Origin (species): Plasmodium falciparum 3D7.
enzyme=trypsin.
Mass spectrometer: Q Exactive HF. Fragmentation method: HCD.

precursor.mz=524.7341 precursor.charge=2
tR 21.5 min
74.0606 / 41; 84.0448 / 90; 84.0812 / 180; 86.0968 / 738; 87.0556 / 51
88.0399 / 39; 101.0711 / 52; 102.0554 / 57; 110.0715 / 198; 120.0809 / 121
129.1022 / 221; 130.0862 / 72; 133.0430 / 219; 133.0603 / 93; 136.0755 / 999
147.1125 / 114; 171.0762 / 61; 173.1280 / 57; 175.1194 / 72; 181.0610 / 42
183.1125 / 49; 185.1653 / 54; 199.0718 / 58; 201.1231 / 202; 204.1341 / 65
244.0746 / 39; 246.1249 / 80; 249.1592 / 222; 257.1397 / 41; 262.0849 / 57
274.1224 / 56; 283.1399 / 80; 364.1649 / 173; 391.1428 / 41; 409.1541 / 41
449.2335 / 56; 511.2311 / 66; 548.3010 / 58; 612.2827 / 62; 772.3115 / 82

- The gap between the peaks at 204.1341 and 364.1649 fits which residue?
  Observed difference: 160.0308. Matching residue: cysteine (C) with carbamidomethylation. Residue mass: 160.0306.

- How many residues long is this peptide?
  It has 8 residues.

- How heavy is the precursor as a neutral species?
  The value is 1047.454 Da, the product of (m/z − 1.00728) and 2.

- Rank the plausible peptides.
  YLC(cam)TFC(cam)GK
Estimated confidence: confident

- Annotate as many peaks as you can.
  - imm(T), 74.0606
- imm(K-NH3), 84.0812
- imm(L/I), 86.0968
- imm(F), 120.0809
- y1-H2O, 129.1022
- y1-NH3, 130.0862
- imm(C(cam)), 133.0430
- imm(Y), 136.0755
- y1, 147.1125
- y2, 204.1341
- internal C(cam)T-H2O, 244.0746
- internal LC(cam)-CO, 246.1249
- a2, 249.1592
- internal C(cam)T, 262.0849
- internal LC(cam), 274.1224
- y3, 364.1649
- internal C(cam)TF-H2O, 391.1428
- internal C(cam)TF, 409.1541
- y4, 511.2311
- y5, 612.2827
- y6, 772.3115

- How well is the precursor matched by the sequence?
  Theoretical m/z = 524.7332, thus error = +1.8 ppm.

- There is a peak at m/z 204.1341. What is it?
  The peak at m/z 204.1341 is assigned to y2, which represents the last 2 residues (GK), charge 1+.

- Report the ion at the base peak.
  m/z 136.0755 is identified as imm(Y), representing the immonium ion of tyrosine.

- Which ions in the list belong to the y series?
  y1, y2, y3, y4, y5 and y6.